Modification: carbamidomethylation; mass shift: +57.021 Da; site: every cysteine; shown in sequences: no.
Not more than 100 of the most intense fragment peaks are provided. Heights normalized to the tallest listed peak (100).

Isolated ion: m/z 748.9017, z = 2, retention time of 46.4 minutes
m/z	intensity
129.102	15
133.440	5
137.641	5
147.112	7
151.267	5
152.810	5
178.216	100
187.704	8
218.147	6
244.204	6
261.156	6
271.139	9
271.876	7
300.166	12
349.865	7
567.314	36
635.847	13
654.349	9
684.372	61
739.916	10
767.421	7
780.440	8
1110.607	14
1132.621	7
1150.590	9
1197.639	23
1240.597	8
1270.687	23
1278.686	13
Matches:
  GK(gg)SETILSPPPEK 0.99
Theoretical neutral mass: 1495.7882 Da
Precursor error: +0.4 ppm
Intensity explained: 28%
From protein: Core histone macro-H2A.2 (MACROH2A2, Q9P0M6)
Residues the ladder does not order: G1-K2, E4-I6, P9-E12
Annotated peaks: 129.102 (y1-H2O), 147.112 (y1), 300.166 (b2), 567.314 (y5), 654.349 (y6), 767.421 (y7), 1110.607 (y10), 1197.639 (y11)

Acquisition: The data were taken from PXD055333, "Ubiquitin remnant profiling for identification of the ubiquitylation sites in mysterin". The sample originates from Homo sapiens. Sample conditions: strain: HEK293T; material: cells; genotype: mysterin RZ finger mutant (H4509A) overexpression; extract: K-ε-GG ubiquitin remnant peptide enrichment. Protease: trypsin. Instrument used: Orbitrap Fusion Lumos. Fragmentation used: HCD.